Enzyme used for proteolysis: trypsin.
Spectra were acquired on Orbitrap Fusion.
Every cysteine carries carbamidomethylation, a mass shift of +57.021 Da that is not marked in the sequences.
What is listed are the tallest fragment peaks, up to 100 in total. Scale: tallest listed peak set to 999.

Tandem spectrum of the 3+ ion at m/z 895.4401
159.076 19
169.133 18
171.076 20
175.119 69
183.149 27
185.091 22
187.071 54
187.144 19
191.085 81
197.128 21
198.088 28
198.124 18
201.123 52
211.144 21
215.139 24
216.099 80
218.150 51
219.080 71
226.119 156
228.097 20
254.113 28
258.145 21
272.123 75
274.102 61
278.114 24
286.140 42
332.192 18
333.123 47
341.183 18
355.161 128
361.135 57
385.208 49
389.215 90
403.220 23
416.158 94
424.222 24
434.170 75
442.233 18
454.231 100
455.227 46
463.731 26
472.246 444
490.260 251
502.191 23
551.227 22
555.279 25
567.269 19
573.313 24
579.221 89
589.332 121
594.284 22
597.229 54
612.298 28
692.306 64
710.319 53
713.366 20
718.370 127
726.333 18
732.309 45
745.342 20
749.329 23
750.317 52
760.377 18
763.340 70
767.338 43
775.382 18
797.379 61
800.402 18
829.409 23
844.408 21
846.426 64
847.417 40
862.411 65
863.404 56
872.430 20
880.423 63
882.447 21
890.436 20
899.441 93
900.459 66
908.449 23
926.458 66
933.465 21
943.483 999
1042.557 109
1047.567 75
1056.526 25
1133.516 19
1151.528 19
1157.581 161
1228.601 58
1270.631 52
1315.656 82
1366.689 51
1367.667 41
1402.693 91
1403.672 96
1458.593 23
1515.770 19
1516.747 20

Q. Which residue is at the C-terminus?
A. Lysine, i.e. K.

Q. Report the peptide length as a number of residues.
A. Residues: 26.

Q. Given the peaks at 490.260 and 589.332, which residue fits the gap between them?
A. Observed 99.072, residue mass 99.068, matched to valine (V).

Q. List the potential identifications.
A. SMNTYLGISTTLSSADVPQEVTGNAK
How sure: high
Competing matches: none

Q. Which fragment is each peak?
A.
  159.076 internal SA
  169.133 internal VP-CO
  187.071 internal AD
  187.144 internal TL-CO
  191.085 a(2)
  197.128 internal VP
  198.088 internal NT-H2O
  198.124 internal PQ-CO
  201.123 y(2)-NH3
  215.139 internal TL
  216.099 internal NT
  218.150 y(2)
  219.080 b(2)
  226.119 internal PQ
  258.145 internal GIS
  274.102 internal SAD
  286.140 internal ADV
  332.192 y(3)
  333.123 b(3)
  355.161 internal PQE
  361.135 internal SSAD
  389.215 y(4)
  403.220 internal ISTT
  416.158 b(4)-H2O
  434.170 b(4)
  454.231 internal VPQE
  463.731 y(9)-NH3++
  472.246 y(9)++
  490.260 y(5)
  555.279 internal PQEVT
  579.221 b(5)-H2O
  589.332 y(6)
  597.229 b(5)
  612.298 internal PQEVTG
  692.306 b(6)-H2O
  710.319 b(6)
  718.370 y(7)
  749.329 b(7)-H2O
  750.317 b(7)-NH3
  767.338 b(7)
  800.402 y(16)-NH3++
  829.409 y(8)-NH3
  846.426 y(8)
  862.411 b(8)-H2O
  863.404 b(8)-NH3
  880.423 b(8)
  926.458 y(9)-NH3
  943.483 y(9)
  1042.557 y(10)
  1151.528 b(11)-H2O
  1157.581 y(11)
  1315.656 y(13)
  1402.693 y(14)
  1515.770 y(15)

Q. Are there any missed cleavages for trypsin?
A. No site was missed.

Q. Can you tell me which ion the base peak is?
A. The m/z 943.483 peak is y(9), meaning the last 9 residues (PQEVTGNAK), charge 1+.

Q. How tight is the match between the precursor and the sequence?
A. The error is -1.0 ppm relative to the theoretical m/z of 895.4410.

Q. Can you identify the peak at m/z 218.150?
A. m/z 218.150: y(2), the last 2 residues (AK), charge 1+.